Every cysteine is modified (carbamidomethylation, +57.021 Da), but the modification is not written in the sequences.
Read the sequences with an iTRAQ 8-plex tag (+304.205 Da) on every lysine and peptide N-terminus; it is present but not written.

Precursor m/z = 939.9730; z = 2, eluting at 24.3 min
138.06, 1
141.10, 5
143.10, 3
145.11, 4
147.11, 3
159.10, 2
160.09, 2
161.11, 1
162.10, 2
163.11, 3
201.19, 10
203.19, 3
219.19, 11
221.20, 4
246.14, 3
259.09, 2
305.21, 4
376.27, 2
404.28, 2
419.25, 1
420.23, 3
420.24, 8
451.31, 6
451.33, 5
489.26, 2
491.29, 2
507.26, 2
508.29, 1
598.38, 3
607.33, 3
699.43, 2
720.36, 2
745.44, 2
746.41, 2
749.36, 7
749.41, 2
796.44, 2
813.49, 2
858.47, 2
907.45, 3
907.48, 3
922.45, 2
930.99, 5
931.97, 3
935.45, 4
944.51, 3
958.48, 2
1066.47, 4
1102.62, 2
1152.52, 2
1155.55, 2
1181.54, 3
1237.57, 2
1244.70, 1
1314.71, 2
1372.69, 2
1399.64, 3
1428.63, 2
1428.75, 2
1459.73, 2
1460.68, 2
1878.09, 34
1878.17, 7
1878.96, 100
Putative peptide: DSQNWMNTFK
Probability correct: 0.99
Alternatives: none
Molecular formula: C69[13C]14H127N21[15N]2O24S | Precursor mass error: -12.8 ppm | Matched intensity: 20% | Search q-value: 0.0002 | Taxon: Arachis hypogaea
Assigned peaks: 451.31: y1, 598.38: y2, 699.43: y3, 813.49: y4, 944.51: y5, 1372.69: y8, 1459.73: y9, 420.24: b1, 507.26: b2, 749.36: b4, 935.45: b5, 1066.47: b6, 1428.63: b9, 796.44: y4-NH3, 489.26: b2-H2O, 607.33: a3, 907.45: a5, 930.99: parent-H2O^2, 305.21: whole tag

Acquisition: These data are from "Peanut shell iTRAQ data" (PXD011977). Material from Arachis hypogaea was analysed. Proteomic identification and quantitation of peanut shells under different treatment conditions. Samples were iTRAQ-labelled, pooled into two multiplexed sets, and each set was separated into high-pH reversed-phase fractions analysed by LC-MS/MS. Recorded for this sample: run type: fraction series; material: shell; extract: high-pH reversed-phase peptide fraction; itraq channels: mixed treatment conditions. The proteins were cleaved with trypsin. The spectra were recorded on TripleTOF 5600.